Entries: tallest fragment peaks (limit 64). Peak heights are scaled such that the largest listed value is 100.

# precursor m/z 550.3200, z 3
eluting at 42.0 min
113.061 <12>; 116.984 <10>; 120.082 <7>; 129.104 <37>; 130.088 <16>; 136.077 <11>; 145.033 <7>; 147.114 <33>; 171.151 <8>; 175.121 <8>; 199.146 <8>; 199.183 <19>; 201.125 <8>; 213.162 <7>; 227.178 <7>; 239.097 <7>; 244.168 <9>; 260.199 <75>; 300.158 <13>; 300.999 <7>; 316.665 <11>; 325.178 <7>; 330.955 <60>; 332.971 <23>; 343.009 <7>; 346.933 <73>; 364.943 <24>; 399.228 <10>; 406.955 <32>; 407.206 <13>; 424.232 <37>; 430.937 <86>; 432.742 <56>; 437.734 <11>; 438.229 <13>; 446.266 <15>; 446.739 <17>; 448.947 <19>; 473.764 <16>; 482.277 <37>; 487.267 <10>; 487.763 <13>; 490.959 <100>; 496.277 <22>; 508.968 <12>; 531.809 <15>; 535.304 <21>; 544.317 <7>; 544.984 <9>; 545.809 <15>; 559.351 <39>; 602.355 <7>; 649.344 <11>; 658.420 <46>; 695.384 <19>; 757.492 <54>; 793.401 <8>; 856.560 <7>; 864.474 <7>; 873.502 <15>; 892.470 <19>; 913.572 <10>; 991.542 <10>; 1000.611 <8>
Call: RSYKNSGVVVLADLK - 0.99
Theoretical neutral mass: 1647.9308 Da
Share of listed intensity explained: 47%
From protein: Copine-7 (CPNE7, Q9UBL6)
Organism: Homo sapiens
Precursor neutral mass: 1647.938 Da
Peak identities: {"y1-H2O": 129.104, "y1-NH3": 130.088, "imm. Y": 136.077, "y1": 147.114, "int(VV-CO)": 171.151, "int(VV)": 199.146, "int(VL)": 213.162, "y2": 260.199, "int(LAD)": 300.158, "b5-NH3²⁺": 316.665, "b5²⁺": 325.178, "int(VLAD)": 399.228, "b3": 407.206, "b8-H2O²⁺": 437.734, "b8-NH3²⁺": 438.229, "y4": 446.266, "b8²⁺": 446.739, "b9-H2O²⁺": 487.267, "b9-NH3²⁺": 487.763, "b9²⁺": 496.277, "b4": 535.304, "prec-H2O³⁺": 544.317, "b10²⁺": 545.809, "y5": 559.351, "b11²⁺": 602.355, "b5": 649.344, "y6": 658.420, "b13²⁺": 695.384, "y7": 757.492, "b7": 793.401, "y8": 856.560, "a8": 864.474, "b8": 892.470, "y9": 913.572, "b9": 991.542, "y10": 1000.611}

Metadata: Taxon: Homo sapiens. Protease used: trypsin. Peptide fragmentation: HCD.